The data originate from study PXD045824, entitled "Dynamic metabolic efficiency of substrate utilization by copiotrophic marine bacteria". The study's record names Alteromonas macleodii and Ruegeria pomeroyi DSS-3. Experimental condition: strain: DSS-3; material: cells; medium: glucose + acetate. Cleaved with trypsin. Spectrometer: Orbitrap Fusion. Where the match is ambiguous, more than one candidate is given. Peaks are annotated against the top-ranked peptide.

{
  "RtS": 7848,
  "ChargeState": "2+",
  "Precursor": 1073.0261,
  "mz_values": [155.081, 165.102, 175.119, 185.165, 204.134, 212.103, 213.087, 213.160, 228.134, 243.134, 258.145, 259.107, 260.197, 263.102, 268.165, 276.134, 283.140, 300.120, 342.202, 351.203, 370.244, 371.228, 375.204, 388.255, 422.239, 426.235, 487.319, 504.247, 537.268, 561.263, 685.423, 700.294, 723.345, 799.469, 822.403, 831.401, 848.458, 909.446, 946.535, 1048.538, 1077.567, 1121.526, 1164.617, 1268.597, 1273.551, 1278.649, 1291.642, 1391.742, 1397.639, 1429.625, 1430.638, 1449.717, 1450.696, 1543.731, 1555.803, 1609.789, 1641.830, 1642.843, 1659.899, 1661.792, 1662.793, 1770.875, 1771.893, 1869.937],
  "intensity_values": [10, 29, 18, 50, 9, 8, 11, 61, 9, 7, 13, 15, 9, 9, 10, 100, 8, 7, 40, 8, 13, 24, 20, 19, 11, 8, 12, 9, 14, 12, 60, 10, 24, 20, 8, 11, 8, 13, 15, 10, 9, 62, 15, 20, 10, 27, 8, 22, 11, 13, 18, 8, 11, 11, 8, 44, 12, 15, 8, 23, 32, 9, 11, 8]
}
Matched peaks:
276.134 → b2
685.423 → y6
1278.649 → y11
371.228 → y3-NH3
1391.742 → y12
799.469 → y7
375.204 → b3
388.255 → y3
1164.617 → y10
1642.843 → y14 13C
946.535 → y8
259.107 → b2-NH3
370.244 → y3-H2O
487.319 → y4
1641.830 → y14
1771.893 → y15 13C
260.197 → y2
504.247 → b4
1077.567 → y9
1770.875 → y15
426.235 → internal PTVQ
1869.937 → y16
Plausible peptides:
- FQVESYLNSMFNPTVQLK (confidence 90%)
Modified residues: none
Calculated mass: 2144.0612 Da
Error: -11.0 ppm
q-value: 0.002
Species: Ruegeria pomeroyi
Observed mass: 2144.038 Da